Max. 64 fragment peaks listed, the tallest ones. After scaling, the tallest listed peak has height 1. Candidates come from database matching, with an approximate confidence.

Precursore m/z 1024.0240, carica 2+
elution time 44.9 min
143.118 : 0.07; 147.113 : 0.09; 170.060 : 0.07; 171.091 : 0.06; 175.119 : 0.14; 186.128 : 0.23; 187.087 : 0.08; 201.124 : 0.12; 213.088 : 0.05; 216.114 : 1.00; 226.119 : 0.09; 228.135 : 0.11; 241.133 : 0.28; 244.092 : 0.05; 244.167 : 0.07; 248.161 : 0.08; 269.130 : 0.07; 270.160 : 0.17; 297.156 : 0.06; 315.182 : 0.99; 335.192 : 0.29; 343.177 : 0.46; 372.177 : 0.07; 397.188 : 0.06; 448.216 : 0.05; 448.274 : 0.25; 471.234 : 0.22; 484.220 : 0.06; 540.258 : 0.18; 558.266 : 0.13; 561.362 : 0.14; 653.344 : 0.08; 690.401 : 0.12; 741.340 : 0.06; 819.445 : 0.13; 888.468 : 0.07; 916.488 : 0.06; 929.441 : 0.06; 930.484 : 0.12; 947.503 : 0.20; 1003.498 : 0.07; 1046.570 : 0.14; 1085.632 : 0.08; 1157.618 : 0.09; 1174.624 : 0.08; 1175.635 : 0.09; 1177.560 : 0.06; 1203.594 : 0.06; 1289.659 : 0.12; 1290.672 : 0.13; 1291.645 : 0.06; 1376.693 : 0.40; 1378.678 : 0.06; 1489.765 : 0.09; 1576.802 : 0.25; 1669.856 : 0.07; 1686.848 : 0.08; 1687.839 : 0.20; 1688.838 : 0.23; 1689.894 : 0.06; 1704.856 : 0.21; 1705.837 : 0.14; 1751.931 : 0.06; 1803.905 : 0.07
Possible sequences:
1. (cam)-WVQSLSDQVQEELLSTK [55%]
2. something else [45%]
Peak identities: 147.11 y(1), 201.12 internal SL, 216.11 a(1), 228.14 internal VQ, 244.09 internal DQ, 248.16 y(2), 315.18 a(2), 335.19 y(3), 343.18 b(2), 372.18 internal EEL, 448.27 y(4), 471.23 b(3), 540.26 b(4)-H2O, 558.27 b(4), 561.36 y(5), 653.34 b(5)-H2O, 690.40 y(6), 819.45 y(7), 930.48 y(8)-NH3, 947.50 y(8), 1046.57 y(9), 1157.62 y(10)-NH3, 1174.62 y(10), 1175.64 y(10) M+1, 1289.66 y(11), 1290.67 y(11) M+1, 1376.69 y(12), 1489.77 y(13), 1576.80 y(14), 1686.85 y(15)-H2O, 1687.84 y(15)-NH3, 1688.84 y(15)-NH3 M+1, 1704.86 y(15), 1803.91 y(16)

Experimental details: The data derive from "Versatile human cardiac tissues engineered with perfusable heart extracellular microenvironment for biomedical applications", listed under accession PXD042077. This one is from Sus scrofa domesticus. Recorded for this sample: material: decellularized heart extracellular matrix hydrogel. For digestion, trypsin was used. Which instrument and fragmentation? Q Exactive HF and HCD.